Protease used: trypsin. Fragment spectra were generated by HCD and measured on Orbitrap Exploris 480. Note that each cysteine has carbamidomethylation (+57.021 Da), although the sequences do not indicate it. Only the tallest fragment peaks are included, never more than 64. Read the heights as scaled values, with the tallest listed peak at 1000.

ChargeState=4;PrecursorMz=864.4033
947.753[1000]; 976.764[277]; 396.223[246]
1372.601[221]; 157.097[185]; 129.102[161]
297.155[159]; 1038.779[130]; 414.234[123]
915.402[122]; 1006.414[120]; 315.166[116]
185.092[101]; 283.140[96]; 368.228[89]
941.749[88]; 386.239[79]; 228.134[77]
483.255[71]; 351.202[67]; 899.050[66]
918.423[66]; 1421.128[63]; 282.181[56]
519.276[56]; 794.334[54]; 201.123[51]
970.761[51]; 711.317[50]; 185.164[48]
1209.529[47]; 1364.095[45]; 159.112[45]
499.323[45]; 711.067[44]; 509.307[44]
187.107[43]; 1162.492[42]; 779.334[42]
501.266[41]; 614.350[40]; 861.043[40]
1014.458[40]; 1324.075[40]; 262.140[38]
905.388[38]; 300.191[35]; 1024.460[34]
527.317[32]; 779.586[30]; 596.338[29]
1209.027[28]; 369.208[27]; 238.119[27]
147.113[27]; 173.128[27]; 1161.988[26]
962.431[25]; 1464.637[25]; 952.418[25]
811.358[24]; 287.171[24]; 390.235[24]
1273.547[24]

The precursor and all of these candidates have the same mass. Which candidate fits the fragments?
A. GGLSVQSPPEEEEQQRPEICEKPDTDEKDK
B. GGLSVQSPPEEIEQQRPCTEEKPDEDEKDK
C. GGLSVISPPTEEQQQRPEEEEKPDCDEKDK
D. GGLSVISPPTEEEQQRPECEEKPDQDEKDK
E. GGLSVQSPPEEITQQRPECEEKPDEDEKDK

Answer: C (GGLSVISPPTEEQQQRPEEEEKPDCDEKDK). Matching b and y ions: 8 for A, 9 for B, 22 for C, 19 for D and 9 for E.

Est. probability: 0.99
Annotation: 129.102 (y1-H2O) | 147.113 (y1) | 157.097 (int SP-CO) | 173.128 (int LS-CO) | 185.092 (int SP) | 187.107 (y3-NH3++) | 201.123 (int LS) | 228.134 (b3) | 262.140 (y2) | 282.181 (int LSV-H2O) | 287.171 (a4) | 297.155 (b4-H2O) | 300.191 (int LSV) | 315.166 (b4) | 386.239 (a5) | 390.235 (y3) | 396.223 (b5-H2O) | 414.234 (b5) | 499.323 (a6) | 501.266 (y4-H2O) | 509.307 (b6-H2O) | 519.276 (y4) | 527.317 (b6) | 596.338 (b7-H2O) | 614.350 (b7) | 794.334 (y6) | 915.402 (y22+++) | 947.753 (y23+++) | 952.418 (y15++) | 976.764 (y24+++) | 1006.414 (y8) | 1014.458 (y25+++) | 1209.027 (y19++) | 1209.529 (y19++ iso1) | 1273.547 (y20++) | 1324.075 (y21++) | 1364.095 (y22-NH3++) | 1372.601 (y22++) | 1421.128 (y23++) | 1464.637 (y24++)